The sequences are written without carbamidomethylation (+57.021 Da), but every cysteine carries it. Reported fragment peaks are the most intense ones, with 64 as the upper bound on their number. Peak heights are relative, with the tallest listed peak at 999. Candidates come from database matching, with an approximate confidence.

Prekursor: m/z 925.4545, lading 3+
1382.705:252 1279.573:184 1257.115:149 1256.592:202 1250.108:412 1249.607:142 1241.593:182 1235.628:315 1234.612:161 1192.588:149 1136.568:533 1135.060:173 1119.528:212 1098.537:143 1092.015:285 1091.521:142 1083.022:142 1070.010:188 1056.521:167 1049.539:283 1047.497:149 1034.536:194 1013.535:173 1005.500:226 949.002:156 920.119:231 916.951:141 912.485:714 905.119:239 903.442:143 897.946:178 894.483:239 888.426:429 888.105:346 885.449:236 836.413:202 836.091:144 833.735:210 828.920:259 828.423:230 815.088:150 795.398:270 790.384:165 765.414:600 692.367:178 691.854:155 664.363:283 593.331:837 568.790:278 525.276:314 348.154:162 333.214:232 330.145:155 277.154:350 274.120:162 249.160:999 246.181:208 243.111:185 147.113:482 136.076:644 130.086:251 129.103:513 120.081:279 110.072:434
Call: IYDDENQKICIFVSHFTAPYSVK [0.99]
PTMs: only the fixed ones; Calculated mass: 2773.3422 Da; Error: -0.2 ppm; Explained intensity: 71%; Measured neutral mass: 2773.342 Da; Order taken from the database: I1-Y2, D3-Q7, K8-I9, P19-Y20
Fragment annotation: y1 at 147.113, y2 at 246.181, y3 at 333.214, y5 at 593.331, y6 at 664.363, y7 at 765.414, y8 at 912.485, y9 at 1049.539, y9 2+ at 525.276, y10 at 1136.568, y10 2+ at 568.790, y11 at 1235.628, y12 at 1382.705, y12 2+ at 691.854, y14 2+ at 828.423, y16 2+ at 949.002, y21 2+ at 1249.607, b2 at 277.154, b9 at 1119.528, b10 at 1279.573, b18 2+ at 1091.521, y1-H2O at 129.103, y1-NH3 at 130.086, y8-H2O at 894.483, b17-NH3 2+ at 1047.497, b18-NH3 2+ at 1083.022, b21-NH3 2+ at 1256.592, a2 at 249.160, internal-NQ at 243.111, internal-IC at 274.120, internal-PYS-H2O at 330.145, internal-PYS at 348.154, imm. H at 110.072, imm. F at 120.081, imm. Y at 136.076, y14 2+ M+1 at 828.920, b18 2+ M+1 at 1092.015, y21 2+ M+1 at 1250.108

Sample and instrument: Experimental condition: run type: standard. Precursors were fragmented using HCD. These are synthetic peptides, not a digest.